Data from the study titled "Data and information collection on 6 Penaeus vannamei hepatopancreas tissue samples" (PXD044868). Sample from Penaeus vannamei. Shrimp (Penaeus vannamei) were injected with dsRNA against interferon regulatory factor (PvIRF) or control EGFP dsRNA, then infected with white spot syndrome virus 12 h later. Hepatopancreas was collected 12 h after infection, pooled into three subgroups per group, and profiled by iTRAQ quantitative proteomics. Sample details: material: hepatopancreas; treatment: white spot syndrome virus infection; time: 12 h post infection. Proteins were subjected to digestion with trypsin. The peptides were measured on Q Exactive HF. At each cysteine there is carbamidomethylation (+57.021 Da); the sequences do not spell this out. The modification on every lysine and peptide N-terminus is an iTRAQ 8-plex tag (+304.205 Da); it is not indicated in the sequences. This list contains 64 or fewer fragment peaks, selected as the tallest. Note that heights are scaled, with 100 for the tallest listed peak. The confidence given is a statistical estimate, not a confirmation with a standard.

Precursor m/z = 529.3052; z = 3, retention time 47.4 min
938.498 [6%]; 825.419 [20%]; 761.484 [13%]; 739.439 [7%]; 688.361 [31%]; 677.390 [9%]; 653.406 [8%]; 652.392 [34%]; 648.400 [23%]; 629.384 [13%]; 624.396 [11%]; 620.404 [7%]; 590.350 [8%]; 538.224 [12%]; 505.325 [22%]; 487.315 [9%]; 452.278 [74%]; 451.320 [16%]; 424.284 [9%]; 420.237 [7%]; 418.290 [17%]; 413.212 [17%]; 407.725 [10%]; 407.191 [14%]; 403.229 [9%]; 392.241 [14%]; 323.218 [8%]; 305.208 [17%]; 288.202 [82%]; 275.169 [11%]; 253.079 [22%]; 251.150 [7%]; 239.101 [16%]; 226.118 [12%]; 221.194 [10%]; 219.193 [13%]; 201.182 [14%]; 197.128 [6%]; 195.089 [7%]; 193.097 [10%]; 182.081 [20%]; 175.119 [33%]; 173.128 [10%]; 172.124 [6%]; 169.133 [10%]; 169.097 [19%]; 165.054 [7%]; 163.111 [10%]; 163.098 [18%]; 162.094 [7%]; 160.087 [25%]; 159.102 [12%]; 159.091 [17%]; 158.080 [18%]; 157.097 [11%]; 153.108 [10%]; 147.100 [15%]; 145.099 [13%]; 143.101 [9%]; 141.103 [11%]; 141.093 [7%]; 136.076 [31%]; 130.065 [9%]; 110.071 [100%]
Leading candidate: FPVLHGIDDLR, 0.99
Mods: only the fixed ones; Formula: C66[13C]7H116N19[15N]O19; Calculated mass: 1584.8931 Da; Explained intensity: 39%; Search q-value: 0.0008; Source protein: Sorbitol dehydrogenase (C7M84_011997, A0A3R7SPP5); Organism: Penaeus vannamei; Measured neutral mass: 1584.894 Da; Order not shown by the fragments: P2-V3, G6-D8
Fragment ions:
- 110.071: immonium H
- 175.119: y1
- 288.202: y2
- 403.229: y3
- 413.212: y7++
- 424.284: a1
- 452.278: b1
- 620.404: a3
- 648.400: b3
- 688.361: y6
- 761.484: b4
- 825.419: y7
- 938.498: y8